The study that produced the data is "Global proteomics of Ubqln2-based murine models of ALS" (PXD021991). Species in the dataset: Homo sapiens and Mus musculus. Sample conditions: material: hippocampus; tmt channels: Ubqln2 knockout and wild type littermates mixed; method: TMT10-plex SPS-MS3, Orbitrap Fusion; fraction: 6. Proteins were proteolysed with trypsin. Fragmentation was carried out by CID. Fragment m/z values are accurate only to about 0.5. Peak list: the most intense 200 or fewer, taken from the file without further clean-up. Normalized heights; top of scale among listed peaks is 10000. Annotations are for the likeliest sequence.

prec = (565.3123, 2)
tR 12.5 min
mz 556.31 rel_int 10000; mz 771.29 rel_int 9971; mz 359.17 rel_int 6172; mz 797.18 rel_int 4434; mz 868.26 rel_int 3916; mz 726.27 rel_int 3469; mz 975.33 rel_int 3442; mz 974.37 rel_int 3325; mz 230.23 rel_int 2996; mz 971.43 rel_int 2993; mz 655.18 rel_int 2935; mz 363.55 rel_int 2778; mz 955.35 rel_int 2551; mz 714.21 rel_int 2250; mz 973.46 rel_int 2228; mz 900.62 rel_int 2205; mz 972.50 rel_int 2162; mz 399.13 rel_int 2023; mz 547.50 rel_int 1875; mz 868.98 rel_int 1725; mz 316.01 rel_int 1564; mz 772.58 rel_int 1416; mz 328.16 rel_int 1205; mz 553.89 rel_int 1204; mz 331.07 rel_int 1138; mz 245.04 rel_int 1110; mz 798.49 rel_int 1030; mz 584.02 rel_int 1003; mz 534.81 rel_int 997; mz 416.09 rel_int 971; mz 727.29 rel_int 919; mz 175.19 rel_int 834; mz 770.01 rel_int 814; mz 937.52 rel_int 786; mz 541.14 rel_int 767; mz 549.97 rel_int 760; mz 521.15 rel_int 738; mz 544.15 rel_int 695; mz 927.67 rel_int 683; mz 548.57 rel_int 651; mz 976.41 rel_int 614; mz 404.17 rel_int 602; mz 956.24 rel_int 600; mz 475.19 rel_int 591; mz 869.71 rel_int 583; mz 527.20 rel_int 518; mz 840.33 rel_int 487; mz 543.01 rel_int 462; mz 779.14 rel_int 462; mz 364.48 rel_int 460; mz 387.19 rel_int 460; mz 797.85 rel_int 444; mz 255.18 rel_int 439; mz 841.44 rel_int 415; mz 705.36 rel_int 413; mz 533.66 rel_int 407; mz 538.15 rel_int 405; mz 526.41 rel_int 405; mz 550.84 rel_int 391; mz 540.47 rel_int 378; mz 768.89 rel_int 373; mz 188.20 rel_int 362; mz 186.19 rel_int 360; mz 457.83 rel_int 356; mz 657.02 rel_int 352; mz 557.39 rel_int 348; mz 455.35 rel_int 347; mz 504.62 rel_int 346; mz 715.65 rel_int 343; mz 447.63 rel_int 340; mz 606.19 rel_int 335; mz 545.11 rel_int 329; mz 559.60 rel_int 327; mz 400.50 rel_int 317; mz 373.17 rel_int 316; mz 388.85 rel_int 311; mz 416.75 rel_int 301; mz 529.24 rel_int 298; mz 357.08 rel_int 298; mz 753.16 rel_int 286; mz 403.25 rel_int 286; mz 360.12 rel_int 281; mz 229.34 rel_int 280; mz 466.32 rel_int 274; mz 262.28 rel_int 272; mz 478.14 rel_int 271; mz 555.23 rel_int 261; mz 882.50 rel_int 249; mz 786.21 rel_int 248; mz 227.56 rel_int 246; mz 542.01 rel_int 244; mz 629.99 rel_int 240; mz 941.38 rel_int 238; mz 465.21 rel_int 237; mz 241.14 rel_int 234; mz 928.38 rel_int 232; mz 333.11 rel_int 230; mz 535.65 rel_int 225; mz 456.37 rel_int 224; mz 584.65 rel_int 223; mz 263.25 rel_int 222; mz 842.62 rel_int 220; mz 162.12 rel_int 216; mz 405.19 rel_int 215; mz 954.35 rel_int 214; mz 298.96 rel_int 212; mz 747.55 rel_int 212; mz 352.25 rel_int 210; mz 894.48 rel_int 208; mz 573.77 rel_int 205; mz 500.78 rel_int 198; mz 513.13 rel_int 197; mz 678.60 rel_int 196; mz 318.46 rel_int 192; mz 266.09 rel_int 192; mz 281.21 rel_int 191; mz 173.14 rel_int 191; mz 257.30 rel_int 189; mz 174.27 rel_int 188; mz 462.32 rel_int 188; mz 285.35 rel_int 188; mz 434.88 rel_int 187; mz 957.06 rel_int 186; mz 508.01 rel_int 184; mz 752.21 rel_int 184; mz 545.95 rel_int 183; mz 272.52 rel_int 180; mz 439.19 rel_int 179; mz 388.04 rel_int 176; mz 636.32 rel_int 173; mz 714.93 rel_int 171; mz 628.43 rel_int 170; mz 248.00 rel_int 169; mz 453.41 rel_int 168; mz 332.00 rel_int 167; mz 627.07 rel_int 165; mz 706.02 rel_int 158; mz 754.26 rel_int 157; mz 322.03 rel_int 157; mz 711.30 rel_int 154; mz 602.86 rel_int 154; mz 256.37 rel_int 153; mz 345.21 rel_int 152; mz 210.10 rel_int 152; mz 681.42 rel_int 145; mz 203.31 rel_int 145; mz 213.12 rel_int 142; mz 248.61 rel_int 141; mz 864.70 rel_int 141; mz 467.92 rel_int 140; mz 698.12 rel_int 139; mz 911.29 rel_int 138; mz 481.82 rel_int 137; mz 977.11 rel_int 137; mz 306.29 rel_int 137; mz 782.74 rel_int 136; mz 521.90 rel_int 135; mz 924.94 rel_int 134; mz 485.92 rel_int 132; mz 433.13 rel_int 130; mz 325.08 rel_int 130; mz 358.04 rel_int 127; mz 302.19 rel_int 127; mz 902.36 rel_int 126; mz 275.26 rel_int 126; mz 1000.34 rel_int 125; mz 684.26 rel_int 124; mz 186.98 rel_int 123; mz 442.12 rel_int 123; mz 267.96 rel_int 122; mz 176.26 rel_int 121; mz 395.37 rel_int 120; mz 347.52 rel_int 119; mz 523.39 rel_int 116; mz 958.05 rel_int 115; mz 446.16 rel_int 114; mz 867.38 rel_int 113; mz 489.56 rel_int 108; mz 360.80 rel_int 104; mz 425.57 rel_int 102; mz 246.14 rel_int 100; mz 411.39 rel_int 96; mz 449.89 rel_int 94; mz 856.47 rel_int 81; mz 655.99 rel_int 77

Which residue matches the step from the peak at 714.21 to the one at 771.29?
The residue mass of glycine (G) is 57.02, which matches the gap of 57.08.

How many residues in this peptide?
Number of residues: 10.

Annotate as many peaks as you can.
333.11 y3 +ASR, 404.17 y4 +A, 475.19 y5 +A, 714.21 y8 +PAA, 771.29 y9 +G, 359.17 b1 +(tmt)-E, 416.09 b2 +G, 655.18 b5 +PAA, 726.27 b6 +A, 797.18 b7 +A, 868.26 b8 +A, 955.35 b9 +S, 245.04 y2-NH3, 316.01 y3-NH3, 331.07 a1, 556.31 precursor-H2O++, 360.12 b1 isotope, 405.19 y4 isotope, 655.99 b5 isotope, 727.29 b6 isotope, 956.24 b9 isotope

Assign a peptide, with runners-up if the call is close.
(tmt)-EGPAAAAASR, probability 0.99

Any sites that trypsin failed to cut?
It has none.